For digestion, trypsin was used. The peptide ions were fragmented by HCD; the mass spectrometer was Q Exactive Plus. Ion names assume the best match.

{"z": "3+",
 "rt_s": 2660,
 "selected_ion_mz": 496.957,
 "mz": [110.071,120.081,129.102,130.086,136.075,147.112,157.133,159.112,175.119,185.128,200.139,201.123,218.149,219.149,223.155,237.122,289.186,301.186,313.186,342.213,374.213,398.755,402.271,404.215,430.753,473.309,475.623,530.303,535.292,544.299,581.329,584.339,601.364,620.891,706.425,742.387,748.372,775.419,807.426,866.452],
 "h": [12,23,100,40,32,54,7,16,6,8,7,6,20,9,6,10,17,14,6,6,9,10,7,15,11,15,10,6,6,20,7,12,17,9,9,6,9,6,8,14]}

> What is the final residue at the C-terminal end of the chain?
Lysine, K.

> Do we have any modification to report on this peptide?
Yes (oxidation on M1).

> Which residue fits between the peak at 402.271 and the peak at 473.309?
The interval measures 71.038 and matches alanine (A), residue mass 71.037.

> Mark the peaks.
147.112 y1
218.149 y2
289.186 y3
402.271 y4
473.309 y5
601.364 y6
301.186 y6++
620.891 y11++
775.419 b6
544.299 b9++
129.102 y1-H2O
130.086 y1-NH3
200.139 y2-H2O
201.123 y2-NH3
584.339 y6-NH3
313.186 b3-CH4SO
535.292 b9-H2O++
475.623 prec-CH4SO+++
157.133 internal-AI-CO
185.128 internal-AI

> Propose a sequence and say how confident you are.
M[Oxidation]TKRELIQAIAAK
How sure: 99%
Runners-up: none close

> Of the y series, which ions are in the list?
y1, y2, y3, y4, y5, y6 and y11.

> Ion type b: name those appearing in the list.
b6 and b9.

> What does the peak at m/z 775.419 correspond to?
The ion observed at m/z 775.419 is b6. It represents the first 6 residues (MTKREL), charge 1+.

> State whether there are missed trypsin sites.
Missed cleavage count: 2; located after K3 and R4.